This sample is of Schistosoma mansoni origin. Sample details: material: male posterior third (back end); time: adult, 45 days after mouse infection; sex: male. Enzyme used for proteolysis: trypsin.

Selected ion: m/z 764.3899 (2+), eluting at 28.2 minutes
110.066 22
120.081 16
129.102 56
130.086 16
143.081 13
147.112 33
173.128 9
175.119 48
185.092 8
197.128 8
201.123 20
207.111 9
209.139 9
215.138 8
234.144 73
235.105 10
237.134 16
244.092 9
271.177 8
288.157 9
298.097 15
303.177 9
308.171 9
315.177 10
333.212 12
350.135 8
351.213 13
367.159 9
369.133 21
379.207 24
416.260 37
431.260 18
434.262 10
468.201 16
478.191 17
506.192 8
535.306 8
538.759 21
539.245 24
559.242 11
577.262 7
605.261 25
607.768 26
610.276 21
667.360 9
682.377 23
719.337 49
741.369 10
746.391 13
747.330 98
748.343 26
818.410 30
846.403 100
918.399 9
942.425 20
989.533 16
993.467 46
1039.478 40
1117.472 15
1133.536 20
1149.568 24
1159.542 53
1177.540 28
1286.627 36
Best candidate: AAVHC[Carbamidomethyl]AHVFTTVSK - 99%
Monoisotopic mass: 1526.7664 Da; Precursor error: -0.7 ppm; Intensity explained: 63%; Bond coverage: 12 of 13; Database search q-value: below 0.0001; Protein match: Glycogen [starch] synthase (A0A3Q0KCW2); Residues: 260-273
Annotated peaks: b8 = 846.40; b7 = 747.33; y2 = 234.14; y1-H2O = 129.10; a7 = 719.34; b9 = 993.47; y11 = 1286.63; y1 = 147.11; a8 = 818.41; b11-H2O = 1177.54; b4 = 379.21; b5 = 539.25; y10 = 1149.57; y6 = 682.38; int(HC[Carbamidomethyl]A) = 369.13; b10-H2O^2+ = 538.76; b6 = 610.28; int(TV) = 201.12; Imm-F = 120.08; int(VH) = 237.13; y9 = 989.53; int(AVHC[Carbamidomethyl]) = 468.20; y1-NH3 = 130.09; int(HC[Carbamidomethyl]) = 298.10; b2 = 143.08; a4 = 351.21; y3 = 333.21; y4 = 434.26; int(TV-CO) = 173.13; int(AVH) = 308.17; int(VH-CO) = 209.14; int(HC[Carbamidomethyl]AH) = 506.19; y5 = 535.31